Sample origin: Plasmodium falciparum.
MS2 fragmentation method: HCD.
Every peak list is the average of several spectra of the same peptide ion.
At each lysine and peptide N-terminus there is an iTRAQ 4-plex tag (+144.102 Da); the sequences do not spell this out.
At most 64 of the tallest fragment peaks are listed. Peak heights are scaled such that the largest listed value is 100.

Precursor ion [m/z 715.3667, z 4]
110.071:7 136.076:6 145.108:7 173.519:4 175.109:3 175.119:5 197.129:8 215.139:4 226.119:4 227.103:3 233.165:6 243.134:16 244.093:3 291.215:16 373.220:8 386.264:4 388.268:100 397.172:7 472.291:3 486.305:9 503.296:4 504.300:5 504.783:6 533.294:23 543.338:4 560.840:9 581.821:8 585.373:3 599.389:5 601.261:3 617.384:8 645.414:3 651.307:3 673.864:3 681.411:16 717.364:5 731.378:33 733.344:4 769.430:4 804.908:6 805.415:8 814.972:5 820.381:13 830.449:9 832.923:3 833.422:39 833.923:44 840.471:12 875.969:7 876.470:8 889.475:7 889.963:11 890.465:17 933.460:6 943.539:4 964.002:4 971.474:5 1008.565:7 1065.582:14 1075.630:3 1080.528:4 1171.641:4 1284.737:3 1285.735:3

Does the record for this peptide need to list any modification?
No reportable modification.

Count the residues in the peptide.
Residue count: 24.

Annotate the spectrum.
145.108: intact tag, 226.119: internal PAG, 227.103: internal PE, 291.215: y1, 388.268: y2, 397.172: internal PPSD, 503.296: y3, 504.783: b8(2+), 533.294: b9(2+), 543.338: b3, 581.821: b10(2+), 601.261: internal PPSDFG, 673.864: b12(2+), 731.378: b13(2+), 733.344: y5, 769.430: b5, 804.908: b14(2+), 805.415: b14(2+) isotope, 820.381: y6, 833.422: b15(2+), 833.923: b15(2+) isotope, 840.471: b6, 889.963: b16(2+), 890.465: b16(2+) isotope, 933.460: y7, 1008.565: b8, 1065.582: b9, 1080.528: y8

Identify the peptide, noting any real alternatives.
ERIPEAPAGPPSDFGLFLSDDDPK
ID confidence: 0.99
Alternatives: n/a

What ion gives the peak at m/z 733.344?
The identity of the m/z 733.344 peak is y5: the last 5 residues (DDDPK), charge 1+.

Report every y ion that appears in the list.
y1, y2, y3, y5, y6, y7 and y8.